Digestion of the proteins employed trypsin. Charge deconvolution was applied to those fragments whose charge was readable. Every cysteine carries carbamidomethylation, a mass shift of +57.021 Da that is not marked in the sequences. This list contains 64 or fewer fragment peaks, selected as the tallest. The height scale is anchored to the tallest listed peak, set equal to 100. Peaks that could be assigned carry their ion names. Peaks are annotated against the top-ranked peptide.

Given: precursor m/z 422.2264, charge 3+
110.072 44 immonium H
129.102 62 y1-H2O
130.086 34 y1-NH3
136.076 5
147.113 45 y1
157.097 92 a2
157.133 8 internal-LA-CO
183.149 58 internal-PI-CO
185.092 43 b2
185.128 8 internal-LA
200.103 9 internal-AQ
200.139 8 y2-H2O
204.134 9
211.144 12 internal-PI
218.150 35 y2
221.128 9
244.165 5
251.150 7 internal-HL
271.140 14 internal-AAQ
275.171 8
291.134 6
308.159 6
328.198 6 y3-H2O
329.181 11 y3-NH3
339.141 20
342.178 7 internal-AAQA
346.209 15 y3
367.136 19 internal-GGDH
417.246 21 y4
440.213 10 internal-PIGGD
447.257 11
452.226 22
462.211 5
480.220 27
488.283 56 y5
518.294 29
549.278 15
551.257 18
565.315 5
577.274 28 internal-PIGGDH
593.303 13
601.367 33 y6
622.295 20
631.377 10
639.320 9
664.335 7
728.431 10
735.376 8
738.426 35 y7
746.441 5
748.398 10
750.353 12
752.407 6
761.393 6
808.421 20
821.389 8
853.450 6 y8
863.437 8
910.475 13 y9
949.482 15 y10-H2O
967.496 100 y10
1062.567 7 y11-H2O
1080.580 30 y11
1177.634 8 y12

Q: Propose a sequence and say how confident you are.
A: SPIGGDHLAAQAK - secure, 99%